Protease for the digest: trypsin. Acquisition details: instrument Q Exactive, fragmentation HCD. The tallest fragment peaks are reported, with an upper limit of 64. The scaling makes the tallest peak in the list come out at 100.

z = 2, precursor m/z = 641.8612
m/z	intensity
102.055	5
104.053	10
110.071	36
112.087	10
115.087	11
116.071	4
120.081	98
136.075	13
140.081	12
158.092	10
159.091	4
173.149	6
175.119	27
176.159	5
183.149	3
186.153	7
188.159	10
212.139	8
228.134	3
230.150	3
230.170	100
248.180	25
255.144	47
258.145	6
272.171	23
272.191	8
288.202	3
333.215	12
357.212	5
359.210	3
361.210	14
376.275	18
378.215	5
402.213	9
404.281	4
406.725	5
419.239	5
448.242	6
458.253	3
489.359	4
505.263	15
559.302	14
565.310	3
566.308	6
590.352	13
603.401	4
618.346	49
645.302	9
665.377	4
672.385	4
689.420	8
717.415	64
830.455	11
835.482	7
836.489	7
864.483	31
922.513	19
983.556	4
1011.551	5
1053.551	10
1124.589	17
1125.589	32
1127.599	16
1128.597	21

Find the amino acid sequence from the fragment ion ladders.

Precursor: m/z 641.8612; charge: 2+; neutral mass: 1281.708 Da.

y ladder, starting at 19.018 for water plus a proton, read from the C-terminus:
y1 175.119: +156.101 = R
y2 272.171: +97.052 = P
y3 419.239: +147.068 = F
y4 566.308: +147.069 = F
y5 665.377: +99.069 = V
y7 835.482: +170.105 = a gap consistent with A + V, or G + L/I
y8 922.513: +87.031 = S
From the final y ion to the whole peptide (MH+): 360.20 = M with the terminal +229.16

b series, N-terminal residue first, counted from a proton (1.007):
b1 361.210: +360.203 = M with the terminal +229.16
b2 448.242: +87.032 = S
b3 505.263: +57.021 = G
b4 618.346: +113.083 = L/I
b5 717.415: +99.069 = V
b6 864.483: +147.068 = F
b7 1011.551: +147.068 = F
MH+ - H2O - last b ion: 253.15 = a gap consistent with P + R

The matching peptide is [TMT6plex]-MSGLVFFPR; 1281.711 Da is its calculated mass. Telling L from I takes more than these masses.

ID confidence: very strong
Interpreted peaks: 175.119 [y1], 272.171 [y2], 419.239 [y3], 566.308 [y4], 665.377 [y5], 835.482 [y7], 922.513 [y8], 361.210 [b1], 448.242 [b2], 505.263 [b3], 618.346 [b4], 717.415 [b5], 864.483 [b6], 1011.551 [b7], 158.092 [y1-NH3], 255.144 [y2-NH3], 402.213 [y3-NH3], 333.215 [a1], 590.352 [a4], 689.420 [a5], 836.489 [a6], 983.556 [a7], 258.145 [internal-SGL], 357.212 [internal-SGLV], 104.053 [immonium M], 112.087 [immonium R-NH3], 120.081 [immonium F], 230.170 [cleaved tag]